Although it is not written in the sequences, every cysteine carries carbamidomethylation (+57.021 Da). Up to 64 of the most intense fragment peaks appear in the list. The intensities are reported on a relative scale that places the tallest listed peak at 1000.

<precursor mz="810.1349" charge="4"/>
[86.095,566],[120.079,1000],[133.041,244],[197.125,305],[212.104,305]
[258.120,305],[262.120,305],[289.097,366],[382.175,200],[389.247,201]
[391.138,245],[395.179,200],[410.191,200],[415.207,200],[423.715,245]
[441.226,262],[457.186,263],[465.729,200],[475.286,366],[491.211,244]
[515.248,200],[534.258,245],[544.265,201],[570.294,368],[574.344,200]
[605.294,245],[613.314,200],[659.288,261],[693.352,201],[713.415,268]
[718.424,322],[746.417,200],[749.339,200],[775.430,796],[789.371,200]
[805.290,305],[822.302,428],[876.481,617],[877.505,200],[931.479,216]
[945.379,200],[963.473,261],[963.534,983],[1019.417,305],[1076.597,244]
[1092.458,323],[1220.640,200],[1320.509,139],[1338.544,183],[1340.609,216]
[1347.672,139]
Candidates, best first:
1. FNVGEDCPVFDGLFEFCQLSTGGSVASAVK (possible, 60%)
Observed mass: 3236.510 Da
Marked peaks: L/I immonium = 86.095, F immonium = 120.079, b2 = 262.120, y5 = 475.286, y6 = 574.344, y9 = 775.430, b7-NH3 = 805.290, b7 = 822.302, y10 = 876.481, y12 = 1076.597, b12-NH3 = 1320.509, y14-NH3 = 1347.672

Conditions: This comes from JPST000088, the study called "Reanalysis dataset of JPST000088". The sample material stems from Homo sapiens. Proteolytic enzyme: trypsin. Mass spectrometer used: TripleTOF 5600.